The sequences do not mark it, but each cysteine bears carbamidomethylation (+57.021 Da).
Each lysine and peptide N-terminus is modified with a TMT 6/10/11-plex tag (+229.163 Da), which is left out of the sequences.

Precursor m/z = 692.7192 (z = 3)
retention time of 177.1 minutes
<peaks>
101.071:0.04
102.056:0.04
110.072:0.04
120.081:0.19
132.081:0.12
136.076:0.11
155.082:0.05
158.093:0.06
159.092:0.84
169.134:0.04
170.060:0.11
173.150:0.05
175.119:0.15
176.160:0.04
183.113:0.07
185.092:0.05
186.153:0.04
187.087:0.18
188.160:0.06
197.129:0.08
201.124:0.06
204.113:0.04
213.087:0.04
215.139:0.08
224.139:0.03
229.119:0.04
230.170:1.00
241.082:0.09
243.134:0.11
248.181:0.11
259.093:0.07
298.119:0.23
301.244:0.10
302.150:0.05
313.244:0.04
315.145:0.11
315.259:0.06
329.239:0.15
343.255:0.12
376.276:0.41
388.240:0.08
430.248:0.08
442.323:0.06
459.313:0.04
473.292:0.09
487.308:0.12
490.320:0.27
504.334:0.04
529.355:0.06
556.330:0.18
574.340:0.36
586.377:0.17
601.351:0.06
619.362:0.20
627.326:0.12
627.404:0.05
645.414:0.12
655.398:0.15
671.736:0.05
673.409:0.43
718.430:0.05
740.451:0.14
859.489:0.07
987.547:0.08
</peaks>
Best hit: GTVSVWQLEEVENK - very strong, 99%
Molecular formula: C87[13C]8H152N20[15N]2O29; Cleavages seen: 10 of 13; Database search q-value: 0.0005; Order taken from the database: G1-T2, L8-E10
Fragment matches:
<peaks>
101.071:0.04 = immonium Q
102.056:0.04 = immonium E
110.072:0.04 = unknown
120.081:0.19 = unknown
132.081:0.12 = unknown
136.076:0.11 = unknown
155.082:0.05 = unknown
158.093:0.06 = unknown
159.092:0.84 = immonium W
169.134:0.04 = unknown
170.060:0.11 = unknown
173.150:0.05 = unknown
175.119:0.15 = unknown
176.160:0.04 = unknown
183.113:0.07 = internal TV-H2O
185.092:0.05 = unknown
186.153:0.04 = unknown
187.087:0.18 = unknown
188.160:0.06 = unknown
197.129:0.08 = unknown
201.124:0.06 = internal TV
204.113:0.04 = unknown
213.087:0.04 = unknown
215.139:0.08 = internal LE-CO
224.139:0.03 = unknown
229.119:0.04 = internal EV
230.170:1.00 = whole tag
241.082:0.09 = internal EE-H2O
243.134:0.11 = internal LE
248.181:0.11 = unknown
259.093:0.07 = internal EE
298.119:0.23 = unknown
301.244:0.10 = unknown
302.150:0.05 = unknown
313.244:0.04 = unknown
315.145:0.11 = internal WQ
315.259:0.06 = unknown
329.239:0.15 = unknown
343.255:0.12 = unknown
376.276:0.41 = y(1)+
388.240:0.08 = b(2)+
430.248:0.08 = unknown
442.323:0.06 = unknown
459.313:0.04 = a(3)+
473.292:0.09 = y(2)-NH3+
487.308:0.12 = b(3)+
490.320:0.27 = y(2)+
504.334:0.04 = unknown
529.355:0.06 = unknown
556.330:0.18 = b(4)-H2O+
574.340:0.36 = b(4)+
586.377:0.17 = unknown
601.351:0.06 = y(3)-H2O+
619.362:0.20 = y(3)+
627.326:0.12 = unknown
627.404:0.05 = unknown
645.414:0.12 = a(5)+
655.398:0.15 = b(5)-H2O+
671.736:0.05 = unknown
673.409:0.43 = b(5)+
718.430:0.05 = y(4)+
740.451:0.14 = unknown
859.489:0.07 = b(6)+
987.547:0.08 = b(7)+
</peaks>

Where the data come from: Source species: Emiliania huxleyi. Proteins were proteolysed with trypsin. Spectra from Q Exactive HF, fragmentation method HCD.